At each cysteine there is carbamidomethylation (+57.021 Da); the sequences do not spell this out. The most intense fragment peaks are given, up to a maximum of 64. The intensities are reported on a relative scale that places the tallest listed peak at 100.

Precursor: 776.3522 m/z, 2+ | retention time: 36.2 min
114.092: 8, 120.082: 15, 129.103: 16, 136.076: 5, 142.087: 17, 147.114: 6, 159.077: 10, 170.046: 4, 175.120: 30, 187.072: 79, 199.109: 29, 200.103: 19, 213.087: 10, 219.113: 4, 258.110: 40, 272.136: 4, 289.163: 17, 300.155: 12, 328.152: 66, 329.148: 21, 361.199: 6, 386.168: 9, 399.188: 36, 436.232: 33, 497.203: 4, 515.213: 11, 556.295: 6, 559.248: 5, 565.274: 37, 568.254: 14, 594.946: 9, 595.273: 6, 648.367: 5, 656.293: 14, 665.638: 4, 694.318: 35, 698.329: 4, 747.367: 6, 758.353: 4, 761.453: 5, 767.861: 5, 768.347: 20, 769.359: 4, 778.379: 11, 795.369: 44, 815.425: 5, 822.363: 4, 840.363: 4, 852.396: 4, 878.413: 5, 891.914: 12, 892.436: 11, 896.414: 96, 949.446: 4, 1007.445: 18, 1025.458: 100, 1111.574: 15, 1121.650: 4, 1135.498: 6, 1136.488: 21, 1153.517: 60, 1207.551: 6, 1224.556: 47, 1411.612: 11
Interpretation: [+42.0106]-VGEAQETTEEFNR
Probability: 99%
Share of listed intensity explained: 79%
Bonds covered: 12 of 12
Order taken from the database: none
Explained peaks: y1+ = 175.120; y2+ = 289.163; y3+ = 436.232; y4+ = 565.274; y5+ = 694.318; y6+ = 795.369; y7+ = 896.414; y8+ = 1025.458; y9+ = 1153.517; y10+ = 1224.556; b1+ = 142.087; b2+ = 199.109; b3+ = 328.152; b4+ = 399.188; b6+ = 656.293; y2-NH3+ = 272.136; y8-H2O+ = 1007.445; y9-H2O+ = 1135.498; y9-NH3+ = 1136.488; y9-H2O++ = 568.254; a1+ = 114.092; a3+ = 300.155; int(GE-CO) = 159.077; int(GE) = 187.072; int(AQ) = 200.103; int(QE) = 258.110; int(EAQ) = 329.148; int(GEAQ) = 386.168; imm(F) = 120.082

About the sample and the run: Taxon: Homo sapiens. Enzyme used for proteolysis: trypsin. Fragmentation used: HCD.